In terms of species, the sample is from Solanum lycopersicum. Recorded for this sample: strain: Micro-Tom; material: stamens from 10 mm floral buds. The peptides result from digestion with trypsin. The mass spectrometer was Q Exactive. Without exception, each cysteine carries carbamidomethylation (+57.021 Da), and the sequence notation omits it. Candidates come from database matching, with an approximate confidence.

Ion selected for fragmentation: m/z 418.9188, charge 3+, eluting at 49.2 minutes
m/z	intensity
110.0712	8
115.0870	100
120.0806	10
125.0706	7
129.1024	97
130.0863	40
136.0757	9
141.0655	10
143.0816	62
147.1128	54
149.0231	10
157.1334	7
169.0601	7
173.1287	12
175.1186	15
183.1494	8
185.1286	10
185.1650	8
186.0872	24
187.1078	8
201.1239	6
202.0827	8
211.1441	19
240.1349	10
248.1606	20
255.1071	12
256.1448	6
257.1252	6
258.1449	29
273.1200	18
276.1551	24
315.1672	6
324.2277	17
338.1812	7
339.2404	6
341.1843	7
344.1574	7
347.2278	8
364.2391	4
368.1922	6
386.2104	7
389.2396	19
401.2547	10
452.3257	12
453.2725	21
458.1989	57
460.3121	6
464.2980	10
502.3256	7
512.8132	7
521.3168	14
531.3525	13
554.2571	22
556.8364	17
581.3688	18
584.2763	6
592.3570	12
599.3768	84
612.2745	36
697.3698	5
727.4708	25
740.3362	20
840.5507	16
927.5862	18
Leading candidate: AAANSLKPLLEK
ID confidence: very strong
Modified residues: none; Species: Solanum lycopersicum; Neutral mass: 1253.735 Da
Fragment annotation: 115.0870 a2 | 125.0706 b2-H2O | 129.1024 y1-H2O | 130.0863 y1-NH3 | 143.0816 b2 | 147.1128 y1 | 173.1287 internal SL-CO | 183.1494 internal PL-CO | 186.0872 internal AN | 201.1239 internal SL | 202.0827 internal NS | 211.1441 internal PL | 255.1071 internal ANS-H2O | 257.1252 internal AAN | 258.1449 y2-H2O | 273.1200 internal ANS | 276.1551 y2 | 315.1672 internal NSL | 324.2277 internal PLL | 339.2404 internal LKP | 344.1574 internal AANS | 364.2391 y6^2 | 389.2396 y3 | 452.3257 internal LKPL | 453.2725 internal PLLE | 464.2980 y8^2 | 502.3256 y4 | 521.3168 y9^2 | 556.8364 y10^2 | 581.3688 y5-H2O | 592.3570 y11^2 | 599.3768 y5 | 727.4708 y6 | 840.5507 y7 | 927.5862 y8